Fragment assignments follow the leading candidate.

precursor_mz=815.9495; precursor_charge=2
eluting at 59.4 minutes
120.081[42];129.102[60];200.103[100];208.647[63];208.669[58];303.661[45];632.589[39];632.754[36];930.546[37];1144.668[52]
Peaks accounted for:
129.102	y1-H2O
200.103	b2
930.546	y8
1144.668	y10
Call: AQTGETLDTLLEVIK
Reliability: low
Precursor neutral mass: 1629.884 Da

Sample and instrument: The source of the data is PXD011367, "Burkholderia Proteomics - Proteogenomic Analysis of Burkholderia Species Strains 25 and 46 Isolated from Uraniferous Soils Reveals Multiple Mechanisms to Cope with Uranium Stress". The analysed material came from Burkholderia sp. H5.7(2011). Recorded for this sample: strain: SRS-46; genome: SAMN08567954; material: cells; treatment: untreated (no uranium); dose: 0 µM uranium; time: 1 day; medium: 4 M medium with 0.04% yeast extract. Digestion of the proteins employed trypsin. Note that the instrument was Q Exactive.